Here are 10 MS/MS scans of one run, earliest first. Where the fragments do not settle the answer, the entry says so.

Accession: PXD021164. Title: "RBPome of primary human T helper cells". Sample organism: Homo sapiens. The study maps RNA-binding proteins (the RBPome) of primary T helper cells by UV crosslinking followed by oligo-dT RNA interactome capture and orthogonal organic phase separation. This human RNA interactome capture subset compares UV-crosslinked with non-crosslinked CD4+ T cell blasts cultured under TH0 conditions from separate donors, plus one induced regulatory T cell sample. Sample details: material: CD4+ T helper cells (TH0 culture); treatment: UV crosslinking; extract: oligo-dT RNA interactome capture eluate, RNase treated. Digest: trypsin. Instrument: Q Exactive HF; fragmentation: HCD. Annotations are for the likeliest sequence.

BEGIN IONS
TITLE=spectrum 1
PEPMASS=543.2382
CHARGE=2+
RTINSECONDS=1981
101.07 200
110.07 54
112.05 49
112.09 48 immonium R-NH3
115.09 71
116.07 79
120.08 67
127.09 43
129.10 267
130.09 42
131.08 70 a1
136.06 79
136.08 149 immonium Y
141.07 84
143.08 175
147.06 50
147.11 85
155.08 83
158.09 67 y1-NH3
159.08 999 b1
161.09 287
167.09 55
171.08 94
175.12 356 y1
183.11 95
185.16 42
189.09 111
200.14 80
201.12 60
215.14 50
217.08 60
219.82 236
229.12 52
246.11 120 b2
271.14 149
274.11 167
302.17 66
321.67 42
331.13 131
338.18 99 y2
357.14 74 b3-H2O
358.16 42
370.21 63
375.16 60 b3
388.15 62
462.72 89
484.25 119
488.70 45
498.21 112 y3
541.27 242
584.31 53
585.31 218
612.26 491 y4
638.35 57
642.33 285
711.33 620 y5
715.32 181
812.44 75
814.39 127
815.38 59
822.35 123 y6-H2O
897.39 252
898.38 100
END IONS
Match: (cam)-TSEVNC(cam)YR 35%; alternatively TSE(cam)VNC(cam)YR 35%; alternatively none of these 30%
Observed mass: 1084.462 Da

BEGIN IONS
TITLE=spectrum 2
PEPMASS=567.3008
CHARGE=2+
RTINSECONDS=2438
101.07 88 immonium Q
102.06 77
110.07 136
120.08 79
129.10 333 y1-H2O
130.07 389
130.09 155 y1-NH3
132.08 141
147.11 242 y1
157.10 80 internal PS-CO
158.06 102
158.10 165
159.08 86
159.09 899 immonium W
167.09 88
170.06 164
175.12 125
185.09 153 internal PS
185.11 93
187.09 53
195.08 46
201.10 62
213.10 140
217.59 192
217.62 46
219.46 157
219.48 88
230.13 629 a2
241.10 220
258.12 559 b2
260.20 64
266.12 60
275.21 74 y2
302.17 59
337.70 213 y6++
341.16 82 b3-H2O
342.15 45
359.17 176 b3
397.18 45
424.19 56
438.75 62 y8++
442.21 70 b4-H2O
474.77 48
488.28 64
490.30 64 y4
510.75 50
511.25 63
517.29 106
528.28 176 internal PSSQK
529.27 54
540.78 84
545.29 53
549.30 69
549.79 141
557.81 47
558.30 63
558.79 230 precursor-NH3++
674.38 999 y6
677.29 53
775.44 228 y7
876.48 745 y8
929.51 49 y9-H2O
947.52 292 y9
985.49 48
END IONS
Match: WATTPSSQKK 99%
Modifications: none; Molecular formula: C50H80N14O16; Backbone bonds with an ion: 7 of 9; Observed mass: 1132.587 Da; Residues whose order the peaks leave open: P5-S6, S7-Q8

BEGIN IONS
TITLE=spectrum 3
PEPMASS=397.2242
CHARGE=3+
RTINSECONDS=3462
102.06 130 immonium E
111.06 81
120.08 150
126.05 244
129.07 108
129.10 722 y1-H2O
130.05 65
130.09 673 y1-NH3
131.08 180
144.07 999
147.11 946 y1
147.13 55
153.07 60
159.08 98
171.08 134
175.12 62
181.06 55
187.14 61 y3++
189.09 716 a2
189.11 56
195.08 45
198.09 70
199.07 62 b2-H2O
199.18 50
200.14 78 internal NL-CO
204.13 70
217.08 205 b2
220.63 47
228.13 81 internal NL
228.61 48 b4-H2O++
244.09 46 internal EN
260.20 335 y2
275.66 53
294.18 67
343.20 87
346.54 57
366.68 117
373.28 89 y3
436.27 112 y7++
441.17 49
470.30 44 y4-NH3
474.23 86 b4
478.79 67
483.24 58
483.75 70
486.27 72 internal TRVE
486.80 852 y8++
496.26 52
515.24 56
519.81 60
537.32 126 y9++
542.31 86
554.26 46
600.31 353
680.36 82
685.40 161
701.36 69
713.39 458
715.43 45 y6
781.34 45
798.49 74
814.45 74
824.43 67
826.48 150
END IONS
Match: DTTRVENLIK picked at isotope +1 99%
Modifications: none; Molecular formula: C50H89N15O18; Backbone bonds with an ion: 7 of 9; Species: Homo sapiens; Observed mass: 1188.651 Da (M+1 peak); Residues whose order the peaks leave open: V5-N7

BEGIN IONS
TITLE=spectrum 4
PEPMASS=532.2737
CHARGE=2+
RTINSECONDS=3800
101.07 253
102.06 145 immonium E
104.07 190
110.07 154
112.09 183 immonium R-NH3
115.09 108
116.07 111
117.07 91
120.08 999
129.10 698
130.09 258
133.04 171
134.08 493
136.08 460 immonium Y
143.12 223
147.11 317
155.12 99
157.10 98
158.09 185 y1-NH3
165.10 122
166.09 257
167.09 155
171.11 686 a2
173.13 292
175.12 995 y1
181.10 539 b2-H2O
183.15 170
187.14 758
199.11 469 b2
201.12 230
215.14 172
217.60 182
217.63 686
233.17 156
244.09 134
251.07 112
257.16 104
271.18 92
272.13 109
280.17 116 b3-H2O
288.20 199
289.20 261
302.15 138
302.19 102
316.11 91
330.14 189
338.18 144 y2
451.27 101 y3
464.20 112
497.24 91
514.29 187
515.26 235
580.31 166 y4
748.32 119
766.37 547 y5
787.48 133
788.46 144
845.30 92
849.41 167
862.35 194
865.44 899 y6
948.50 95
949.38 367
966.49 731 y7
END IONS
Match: PTVE(cam)ELYR 75%; alternatively none of these 25%
Observed mass: 1062.533 Da

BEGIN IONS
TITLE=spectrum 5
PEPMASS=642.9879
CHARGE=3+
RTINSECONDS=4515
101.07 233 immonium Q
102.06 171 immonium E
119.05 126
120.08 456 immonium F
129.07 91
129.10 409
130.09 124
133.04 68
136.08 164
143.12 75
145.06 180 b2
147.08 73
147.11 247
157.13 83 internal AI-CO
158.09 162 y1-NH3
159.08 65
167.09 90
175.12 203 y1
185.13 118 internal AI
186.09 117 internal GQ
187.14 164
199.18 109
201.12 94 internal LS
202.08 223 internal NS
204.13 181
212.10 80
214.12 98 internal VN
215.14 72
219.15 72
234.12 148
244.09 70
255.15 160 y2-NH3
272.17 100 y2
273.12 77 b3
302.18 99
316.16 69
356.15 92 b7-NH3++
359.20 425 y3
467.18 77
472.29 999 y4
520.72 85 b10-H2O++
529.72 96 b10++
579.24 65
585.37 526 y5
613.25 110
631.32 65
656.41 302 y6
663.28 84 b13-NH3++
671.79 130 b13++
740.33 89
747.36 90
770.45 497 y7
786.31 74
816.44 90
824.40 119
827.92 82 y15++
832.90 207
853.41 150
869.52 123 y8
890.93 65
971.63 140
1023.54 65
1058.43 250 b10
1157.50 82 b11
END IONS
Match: SGQGFH(cam)GNSEVNAILSPR 50%; alternatively SGQGFHGNSE(cam)VNAILSPR 15%; alternatively none of these 35%
Observed mass: 1925.942 Da

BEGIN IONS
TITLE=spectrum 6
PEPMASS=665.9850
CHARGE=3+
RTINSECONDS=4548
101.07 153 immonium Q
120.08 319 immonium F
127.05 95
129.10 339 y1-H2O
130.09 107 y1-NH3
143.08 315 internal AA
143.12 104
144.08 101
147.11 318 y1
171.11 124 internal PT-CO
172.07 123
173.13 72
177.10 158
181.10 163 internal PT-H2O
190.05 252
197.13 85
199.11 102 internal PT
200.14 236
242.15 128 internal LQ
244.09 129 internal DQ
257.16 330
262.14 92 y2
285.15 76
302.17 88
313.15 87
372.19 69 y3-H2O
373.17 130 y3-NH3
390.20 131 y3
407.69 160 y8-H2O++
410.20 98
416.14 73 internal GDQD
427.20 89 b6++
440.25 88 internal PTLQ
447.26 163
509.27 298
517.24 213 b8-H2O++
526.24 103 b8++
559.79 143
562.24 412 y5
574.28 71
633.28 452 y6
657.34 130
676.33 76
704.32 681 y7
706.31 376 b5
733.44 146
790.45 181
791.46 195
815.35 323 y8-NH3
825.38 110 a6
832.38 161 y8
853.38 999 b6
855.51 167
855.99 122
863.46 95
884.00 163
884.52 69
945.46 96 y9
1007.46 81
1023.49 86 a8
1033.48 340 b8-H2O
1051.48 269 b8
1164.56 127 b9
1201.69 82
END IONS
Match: FSRE(cam)EFPTLQAAGDQDK 30%; alternatively FSREE(cam)FPTLQAAGDQDK 30%; alternatively (cam)-FSREEFPTLQAAGDQDK 10%; alternatively none of these 30%
Observed mass: 1994.933 Da

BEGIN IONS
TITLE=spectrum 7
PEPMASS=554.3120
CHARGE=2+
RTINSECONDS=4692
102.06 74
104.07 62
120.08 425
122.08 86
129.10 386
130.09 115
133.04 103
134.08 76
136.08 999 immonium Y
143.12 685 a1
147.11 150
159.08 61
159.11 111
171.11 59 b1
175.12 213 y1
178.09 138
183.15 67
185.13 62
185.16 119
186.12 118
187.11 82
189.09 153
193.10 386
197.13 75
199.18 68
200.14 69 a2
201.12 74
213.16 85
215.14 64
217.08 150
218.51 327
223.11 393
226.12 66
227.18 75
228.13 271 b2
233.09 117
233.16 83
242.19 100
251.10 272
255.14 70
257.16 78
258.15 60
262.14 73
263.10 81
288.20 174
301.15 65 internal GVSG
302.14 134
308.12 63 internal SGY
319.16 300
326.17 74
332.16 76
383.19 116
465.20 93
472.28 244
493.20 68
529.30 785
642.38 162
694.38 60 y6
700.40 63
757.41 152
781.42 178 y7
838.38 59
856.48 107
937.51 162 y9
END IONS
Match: (cam)-LGVSGYLVSR 55%; alternatively none of these 45%
Observed mass: 1106.609 Da

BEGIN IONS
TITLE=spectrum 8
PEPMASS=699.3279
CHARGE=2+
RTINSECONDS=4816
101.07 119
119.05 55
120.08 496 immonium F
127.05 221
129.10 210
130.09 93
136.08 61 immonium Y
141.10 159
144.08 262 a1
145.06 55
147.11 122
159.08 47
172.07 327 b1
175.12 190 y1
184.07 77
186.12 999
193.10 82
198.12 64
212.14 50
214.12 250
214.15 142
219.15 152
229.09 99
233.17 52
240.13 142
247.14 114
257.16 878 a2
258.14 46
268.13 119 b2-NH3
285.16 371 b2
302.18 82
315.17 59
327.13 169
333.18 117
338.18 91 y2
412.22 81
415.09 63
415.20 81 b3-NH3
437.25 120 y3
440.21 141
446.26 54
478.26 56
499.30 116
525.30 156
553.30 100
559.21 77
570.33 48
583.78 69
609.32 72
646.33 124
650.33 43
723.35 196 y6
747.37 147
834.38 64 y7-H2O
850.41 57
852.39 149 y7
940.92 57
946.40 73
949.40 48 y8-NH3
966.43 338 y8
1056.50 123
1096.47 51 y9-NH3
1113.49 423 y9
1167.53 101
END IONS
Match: (cam)-NLFNEGNDVYR 80%; alternatively none of these 20%
Observed mass: 1396.641 Da

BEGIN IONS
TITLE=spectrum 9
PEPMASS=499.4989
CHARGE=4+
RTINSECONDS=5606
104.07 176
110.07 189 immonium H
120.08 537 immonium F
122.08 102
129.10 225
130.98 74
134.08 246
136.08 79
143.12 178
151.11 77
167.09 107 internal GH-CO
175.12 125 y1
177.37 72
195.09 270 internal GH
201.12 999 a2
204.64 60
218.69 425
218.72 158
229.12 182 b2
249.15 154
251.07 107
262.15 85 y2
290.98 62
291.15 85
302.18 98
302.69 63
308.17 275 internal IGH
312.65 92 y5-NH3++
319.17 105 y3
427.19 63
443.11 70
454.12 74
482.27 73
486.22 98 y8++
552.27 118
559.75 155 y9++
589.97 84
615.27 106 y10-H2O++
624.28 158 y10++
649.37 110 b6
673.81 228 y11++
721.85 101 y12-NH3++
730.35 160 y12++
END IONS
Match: DLIGHIVEFSQDQH(cam)GSR 60%; alternatively DLIGHIVEFSQD(cam)QHGSR 15%; alternatively none of these 25%
Observed mass: 1993.966 Da

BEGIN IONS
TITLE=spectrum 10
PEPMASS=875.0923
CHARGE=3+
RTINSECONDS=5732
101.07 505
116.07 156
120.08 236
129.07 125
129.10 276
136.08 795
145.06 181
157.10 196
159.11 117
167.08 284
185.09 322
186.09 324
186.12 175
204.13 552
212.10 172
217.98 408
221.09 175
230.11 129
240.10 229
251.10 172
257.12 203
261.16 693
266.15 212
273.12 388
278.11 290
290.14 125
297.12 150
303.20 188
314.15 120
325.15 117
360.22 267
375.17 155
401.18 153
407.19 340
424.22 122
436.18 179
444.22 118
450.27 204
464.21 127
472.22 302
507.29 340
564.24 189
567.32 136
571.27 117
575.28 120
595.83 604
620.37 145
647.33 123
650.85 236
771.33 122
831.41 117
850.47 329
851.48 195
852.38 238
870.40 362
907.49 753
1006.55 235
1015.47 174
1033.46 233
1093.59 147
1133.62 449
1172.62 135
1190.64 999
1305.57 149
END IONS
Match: unassigned
Observed mass: 2622.255 Da